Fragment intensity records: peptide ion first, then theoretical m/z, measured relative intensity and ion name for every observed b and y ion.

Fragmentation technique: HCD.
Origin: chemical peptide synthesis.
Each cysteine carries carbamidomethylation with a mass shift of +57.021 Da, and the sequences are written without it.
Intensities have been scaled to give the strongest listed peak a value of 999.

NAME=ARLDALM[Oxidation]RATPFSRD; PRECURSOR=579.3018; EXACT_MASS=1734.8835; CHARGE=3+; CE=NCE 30
  Peak m/z norm. int. assignment
   456.257         30         b4
   558.303        999      b10++
   621.299         20         y5
   640.824         30      y11++
   754.880         10      y13++

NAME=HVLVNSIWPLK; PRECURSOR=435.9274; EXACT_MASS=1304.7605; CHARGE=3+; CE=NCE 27
  Peak m/z norm. int. assignment
   147.113        230         y1
   237.135        300         b2
   260.197        110         y2
   272.168         80       y4++
   325.685         80       b6++
   350.219        360         b3
   357.250        729         y3
   449.287        330         b4
   543.329        999         y4
   563.330        280         b5
   650.362        310         b6
   743.445         80         y6
   763.446         60         b7

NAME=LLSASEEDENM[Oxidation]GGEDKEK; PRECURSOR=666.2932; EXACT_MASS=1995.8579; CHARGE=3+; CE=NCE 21
  Peak m/z norm. int. assignment
   227.175        250         b2
   314.207         30         b3
   698.780         20      y12++
   763.302         30      y13++
   806.818        100      y14++
   842.336         80      y15++
   885.852        999      y16++
   942.394         70      y17++

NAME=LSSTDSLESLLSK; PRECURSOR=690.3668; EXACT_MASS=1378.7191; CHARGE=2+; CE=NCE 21
  Peak m/z norm. int. assignment
   147.113        100         y1
   201.123        999         b2
   234.145        599         y2
   347.229        300         y3
   389.203        100         b4
   460.313        100         y4
   504.230        400         b5
   547.345        400         y5
   590.309        599      y11++
   633.825        300      y12++
   676.388        699         y6
   704.346        100         b7
   789.472        300         y7
   833.389        100         b8
   876.504        500         y8
   991.531        500         y9
  1092.578        300        y10
  1146.589        100        b11
  1179.610        899        y11
  1266.642        300        y12

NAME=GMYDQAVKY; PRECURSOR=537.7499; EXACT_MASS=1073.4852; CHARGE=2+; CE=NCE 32
  Peak m/z norm. int. assignment
   182.081        250         y1
   189.069        200         b2
   310.176        999         y2
   352.133         30         b3
   409.245        190         y3
   443.719         50       y7++
   467.159         50         b4
   480.282        150         y4
   595.218         20         b5
   608.340        190         y5
   666.255         60         b6
   723.367        450         y6
   765.324         20         b7
   886.430        619         y7

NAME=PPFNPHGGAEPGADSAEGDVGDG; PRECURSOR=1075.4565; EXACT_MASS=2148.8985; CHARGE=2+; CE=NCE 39
  Peak m/z norm. int. assignment
   191.066         80         y2
   195.113         50         b2
   248.088         90         y3
   342.181         80         b3
   347.156         70         y4
   456.224        669         b4
   462.183         90         y5
   551.259        160      b11++
   553.277         80         b5
   579.770        190      b12++
   615.289         70      b13++
   672.802        170      b14++
   690.336        300         b6
   716.318         90      b15++
   747.357        120         b7
   751.837         20      b16++
   804.379        130         b8
   875.416        300         b9
   902.382         20      b19++
  1004.458        999        b10
  1158.533         50        b12
  1229.570         70        b13
  1344.597         80        b14
  1431.629         20        b15
  1502.666         30        b16

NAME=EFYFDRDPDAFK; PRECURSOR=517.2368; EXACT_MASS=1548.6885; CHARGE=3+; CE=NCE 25
  Peak m/z norm. int. assignment
   147.113         60         y1
   277.118         30         b2
   289.153         70       y5++
   294.181         40         y2
   365.218         90         y3
   424.717         90       y7++
   480.245         20         y4
   482.230        549       y8++
   555.764        999       y9++
   577.298        180         y5
   637.296        669      y10++
   692.325         10         y6
   710.830         40      y11++

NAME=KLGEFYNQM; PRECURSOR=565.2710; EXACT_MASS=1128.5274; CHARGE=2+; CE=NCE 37
  Peak m/z norm. int. assignment
   150.058        979         y1
   242.186        120         b2
   278.117        320         y2
   299.208         50         b3
   428.250        360         b4
   575.319        999         b5
   738.382        559         b6
   852.425        280         b7
   980.484         60         b8

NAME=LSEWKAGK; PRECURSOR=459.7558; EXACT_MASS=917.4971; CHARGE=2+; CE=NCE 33
  Peak m/z norm. int. assignment
   147.113        140         y1
   201.123        250         b2
   204.134        140         y2
   275.171        390         y3
   295.176         30       y5++
   330.166         20         b3
   359.698         30       y6++
   403.214        240       y7++
   403.266        390         y4
   516.245         30         b4
   589.346        669         y5
   715.377         20         b6
   718.388        470         y6
   805.420        999         y7